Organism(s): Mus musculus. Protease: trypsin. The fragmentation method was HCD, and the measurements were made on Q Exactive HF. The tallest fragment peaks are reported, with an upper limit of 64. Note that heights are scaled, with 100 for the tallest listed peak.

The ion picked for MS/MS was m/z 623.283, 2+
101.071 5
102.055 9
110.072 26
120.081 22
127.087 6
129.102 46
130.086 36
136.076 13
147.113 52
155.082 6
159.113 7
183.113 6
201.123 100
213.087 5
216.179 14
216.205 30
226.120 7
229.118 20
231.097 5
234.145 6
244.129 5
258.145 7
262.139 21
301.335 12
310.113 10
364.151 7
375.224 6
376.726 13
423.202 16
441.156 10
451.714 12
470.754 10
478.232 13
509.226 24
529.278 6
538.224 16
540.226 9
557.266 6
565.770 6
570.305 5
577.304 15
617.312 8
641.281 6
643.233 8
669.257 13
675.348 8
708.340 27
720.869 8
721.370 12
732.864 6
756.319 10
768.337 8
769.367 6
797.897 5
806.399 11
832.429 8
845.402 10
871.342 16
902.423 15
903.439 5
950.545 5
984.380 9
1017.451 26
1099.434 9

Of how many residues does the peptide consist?
11 residues.

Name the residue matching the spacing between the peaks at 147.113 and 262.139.
Spacing 115.026 -> aspartate (D), residue mass 115.027.

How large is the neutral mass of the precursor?
Evaluating 2 × (m/z − 1.00728) gives 1244.551 Da.

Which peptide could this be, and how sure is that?
1. DIDGHMVCLDK [0.99]

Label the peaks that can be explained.
110.072 → imm. H
129.102 → y1-H2O+
130.086 → y1-NH3+
147.113 → y1+
201.123 → a2+
229.118 → b2+
244.129 → y2-H2O+
262.139 → y2+
310.113 → DGH internal
375.224 → y3+
423.202 → y7++
441.156 → DGHM internal
451.714 → y8++
478.232 → y4+
509.226 → y9++
538.224 → b5+
565.770 → y10++
577.304 → y5+
708.340 → y6+
768.337 → b7+
845.402 → y7+
871.342 → b8+
902.423 → y8+
1017.451 → y9+